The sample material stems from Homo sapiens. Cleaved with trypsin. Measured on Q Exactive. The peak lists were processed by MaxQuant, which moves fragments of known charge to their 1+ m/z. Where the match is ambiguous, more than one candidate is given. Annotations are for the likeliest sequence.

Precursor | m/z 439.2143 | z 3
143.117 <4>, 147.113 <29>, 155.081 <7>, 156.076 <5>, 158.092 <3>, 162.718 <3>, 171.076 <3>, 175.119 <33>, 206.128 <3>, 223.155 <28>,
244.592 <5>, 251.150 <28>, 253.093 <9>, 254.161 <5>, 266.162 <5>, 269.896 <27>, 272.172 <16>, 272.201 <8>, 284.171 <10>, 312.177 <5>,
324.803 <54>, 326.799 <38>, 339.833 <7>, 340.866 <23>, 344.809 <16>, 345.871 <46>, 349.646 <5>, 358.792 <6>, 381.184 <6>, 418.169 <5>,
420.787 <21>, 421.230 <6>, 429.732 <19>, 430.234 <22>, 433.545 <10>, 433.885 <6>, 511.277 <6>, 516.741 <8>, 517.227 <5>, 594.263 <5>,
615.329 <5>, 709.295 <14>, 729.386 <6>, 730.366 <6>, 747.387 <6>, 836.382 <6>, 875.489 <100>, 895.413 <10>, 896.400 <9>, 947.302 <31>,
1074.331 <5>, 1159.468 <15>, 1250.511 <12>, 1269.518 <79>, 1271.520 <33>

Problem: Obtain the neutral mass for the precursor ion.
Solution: By the relation M = (m/z − 1.00728) × 3, M is 1314.621 Da.

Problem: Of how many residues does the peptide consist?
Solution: Residue count: 10.

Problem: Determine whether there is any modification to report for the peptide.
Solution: The answer is no.

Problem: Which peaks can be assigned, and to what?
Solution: 147.113 -> y1, 284.171 -> y2, 421.230 -> y3, 836.382 -> y6, 251.150 -> b2, 895.413 -> b7, 516.741 -> b8²⁺, 266.162 -> y2-H2O, 223.155 -> a2, 433.545 -> p-NH3³⁺

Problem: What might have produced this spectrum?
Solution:
  HLTQYHDHHK, 98%

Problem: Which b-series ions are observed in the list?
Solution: b2, b7 and b8.

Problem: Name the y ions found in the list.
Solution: y1, y2, y3 and y6.

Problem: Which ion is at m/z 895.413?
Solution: The peak at m/z 895.413 is assigned to b7, which represents the first 7 residues (HLTQYHD), charge 1+.